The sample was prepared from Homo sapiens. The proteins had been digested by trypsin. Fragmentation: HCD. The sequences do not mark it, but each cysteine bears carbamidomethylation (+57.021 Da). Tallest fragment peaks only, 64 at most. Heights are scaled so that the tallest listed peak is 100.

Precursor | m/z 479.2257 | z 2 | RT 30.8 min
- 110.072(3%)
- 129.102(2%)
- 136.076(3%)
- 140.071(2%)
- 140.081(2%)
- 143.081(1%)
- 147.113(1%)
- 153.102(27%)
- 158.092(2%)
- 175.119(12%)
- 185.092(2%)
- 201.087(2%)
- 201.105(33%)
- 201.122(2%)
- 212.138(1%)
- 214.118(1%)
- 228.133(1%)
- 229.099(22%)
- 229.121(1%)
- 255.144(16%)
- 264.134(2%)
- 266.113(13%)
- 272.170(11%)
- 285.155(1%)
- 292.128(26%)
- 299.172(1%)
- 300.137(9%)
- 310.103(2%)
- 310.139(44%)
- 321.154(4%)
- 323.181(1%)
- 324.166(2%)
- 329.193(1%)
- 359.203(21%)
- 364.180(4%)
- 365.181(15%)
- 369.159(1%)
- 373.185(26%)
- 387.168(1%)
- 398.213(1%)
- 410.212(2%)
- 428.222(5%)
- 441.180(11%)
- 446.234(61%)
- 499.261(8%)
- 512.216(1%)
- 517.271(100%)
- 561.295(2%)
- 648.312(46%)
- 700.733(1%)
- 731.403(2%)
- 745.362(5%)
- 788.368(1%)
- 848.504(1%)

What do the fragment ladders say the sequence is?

Precursor m/z = 479.2257, charge = 2+, neutral mass = 956.437 Da.

y series from the C-terminal end, starting value H2O + H+ (19.018):
y1 175.119: +156.101 = R
y2 272.170: +97.051 = P
y3 359.203: +87.033 = S
y4 446.234: +87.031 = S
y5 517.271: +71.037 = A
y6 648.312: +131.041 = M
y7 745.362: +97.050 = P
Step from the final y ion to the whole peptide (MH+): 212.08 = a gap that may be D + P (this step gives no order)

b ladder, starting at 1.007 for a proton, read from the N-terminus:
b 310.139: +309.132 = residues not identified by this step
b 441.180: +131.041 = M
b 512.216: +71.036 = A

Sequence with mass gaps: <gap 212.08>PMASSPR.

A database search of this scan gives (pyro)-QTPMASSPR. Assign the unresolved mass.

Gap 212.08 -> (pyro)-QT (212.080)
Calculated mass 956.439 Da; observed 956.437 Da.

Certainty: near certain
Peak annotations:
175.119  y1
272.170  y2
359.203  y3
446.234  y4
517.271  y5
648.312  y6
745.362  y7
373.185  y7^2+
310.139  b3
441.180  b4
512.216  b5
158.092  y1-NH3
255.144  y2-NH3
428.222  y4-H2O
499.261  y5-H2O
364.180  y7-H2O^2+
292.128  b3-H2O
185.092  a2
201.105  PM-CO internal
229.099  PM internal
300.137  PMA internal
387.168  PMAS internal